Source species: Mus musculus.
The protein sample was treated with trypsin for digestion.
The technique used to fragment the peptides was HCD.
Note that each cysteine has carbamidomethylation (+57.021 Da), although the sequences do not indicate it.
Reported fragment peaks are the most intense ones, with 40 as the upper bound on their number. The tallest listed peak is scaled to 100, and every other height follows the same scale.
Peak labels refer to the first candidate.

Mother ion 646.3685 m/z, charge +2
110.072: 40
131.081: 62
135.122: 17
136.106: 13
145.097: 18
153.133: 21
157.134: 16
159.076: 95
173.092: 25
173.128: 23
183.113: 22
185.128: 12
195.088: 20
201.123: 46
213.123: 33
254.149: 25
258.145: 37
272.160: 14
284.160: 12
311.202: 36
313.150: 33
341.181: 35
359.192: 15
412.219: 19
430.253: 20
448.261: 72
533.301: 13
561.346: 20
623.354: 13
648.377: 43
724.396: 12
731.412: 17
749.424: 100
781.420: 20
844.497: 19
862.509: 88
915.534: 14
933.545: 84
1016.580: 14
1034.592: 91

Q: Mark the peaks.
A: 110.072: immonium H, 131.081: a(2)+, 135.122: y(1)-H2O+, 136.106: y(1)-NH3+, 145.097: int TA-CO, 153.133: y(1)+, 157.134: int AL-CO, 159.076: b(2)+, 173.092: int TA, 173.128: int VT-CO, 183.113: int VT-H2O, 185.128: int AL, 195.088: int HG, 201.123: int VT, 254.149: int AVT-H2O, 258.145: b(3)+, 272.160: int AVT, 311.202: y(3)+, 341.181: b(4)-H2O+, 359.192: b(4)+, 412.219: b(5)-H2O+, 430.253: y(4)-H2O+, 448.261: y(4)+, 561.346: y(5)+, 648.377: y(6)+, 731.412: y(7)-H2O+, 749.424: y(7)+, 844.497: y(8)-H2O+, 862.509: y(8)+, 915.534: y(9)-H2O+, 933.545: y(9)+, 1016.580: y(10)-H2O+, 1034.592: y(10)+

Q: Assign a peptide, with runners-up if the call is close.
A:
* SAVTALTSLHGTK[+6.0201] | 99%

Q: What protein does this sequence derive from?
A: Carboxypeptidase A1 (Cpa1, Q7TPZ8), residues 335 to 347.

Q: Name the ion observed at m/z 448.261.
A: Ion y(4)+ is the peak at m/z 448.261: the last 4 residues (HGTK), charge 1+.

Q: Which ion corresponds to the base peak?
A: The signal at m/z 749.424 is annotated y(7)+: the last 7 residues (TSLHGTK), charge 1+.

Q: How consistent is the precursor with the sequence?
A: Using the theoretical m/z of 646.3692, one obtains an error of -1.1 ppm.